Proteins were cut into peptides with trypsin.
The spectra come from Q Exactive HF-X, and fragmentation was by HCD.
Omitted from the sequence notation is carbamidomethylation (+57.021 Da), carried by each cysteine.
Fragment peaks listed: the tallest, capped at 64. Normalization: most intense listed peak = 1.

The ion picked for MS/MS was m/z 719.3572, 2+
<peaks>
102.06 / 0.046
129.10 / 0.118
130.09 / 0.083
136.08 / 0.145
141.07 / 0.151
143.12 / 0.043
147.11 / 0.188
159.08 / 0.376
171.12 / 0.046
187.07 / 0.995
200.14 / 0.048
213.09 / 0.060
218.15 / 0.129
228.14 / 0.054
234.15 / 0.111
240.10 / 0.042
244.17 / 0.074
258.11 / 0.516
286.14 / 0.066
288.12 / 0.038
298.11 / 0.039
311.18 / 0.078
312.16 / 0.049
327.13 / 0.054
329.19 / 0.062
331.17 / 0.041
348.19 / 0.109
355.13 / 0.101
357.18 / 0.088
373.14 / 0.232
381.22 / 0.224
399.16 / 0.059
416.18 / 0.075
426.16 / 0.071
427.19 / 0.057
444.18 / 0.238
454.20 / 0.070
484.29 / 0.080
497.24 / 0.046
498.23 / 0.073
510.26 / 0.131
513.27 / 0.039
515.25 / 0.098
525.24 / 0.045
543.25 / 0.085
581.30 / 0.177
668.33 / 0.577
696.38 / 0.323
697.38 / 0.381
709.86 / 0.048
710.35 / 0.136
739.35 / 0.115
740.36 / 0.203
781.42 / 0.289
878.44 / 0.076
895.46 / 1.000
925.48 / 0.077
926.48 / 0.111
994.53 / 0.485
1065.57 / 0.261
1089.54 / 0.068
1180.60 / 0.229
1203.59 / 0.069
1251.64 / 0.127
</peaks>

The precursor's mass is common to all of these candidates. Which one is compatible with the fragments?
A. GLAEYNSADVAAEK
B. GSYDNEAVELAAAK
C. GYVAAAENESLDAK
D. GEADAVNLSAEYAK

GEADAVNLSAEYAK, option D. Counting the matched b and y ions gives 2 for A, 2 for B, 2 for C and 17 for D.

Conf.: secure, 99%
Ion assignments: {"102.06": "imm. E", "129.10": "y1-18", "130.09": "y1-17", "136.08": "imm. Y", "143.12": "int(AV-28)", "147.11": "y1", "159.08": "a2", "171.12": "int(AV)", "187.07": "b2", "200.14": "y2-18", "218.15": "y2", "228.14": "int(NL)", "240.10": "b3-18", "258.11": "b3", "286.14": "int(DAV)", "288.12": "int(SAE)", "355.13": "b4-18", "357.18": "int(ADAV)", "373.14": "b4", "381.22": "y3", "416.18": "a5", "444.18": "b5", "510.26": "y4", "515.25": "a6", "525.24": "b6-18", "543.25": "b6", "581.30": "y5", "668.33": "y6", "710.35": "parent-18^2", "781.42": "y7", "878.44": "y8-17", "895.46": "y8", "994.53": "y9", "1065.57": "y10", "1180.60": "y11", "1251.64": "y12"}
Probably co-isolated: RDVLPDPMYNSK, charge 2, m/z 717.87; its peaks: y2 234.15, y3 348.19, b4 484.29, b6 696.38, y6 739.35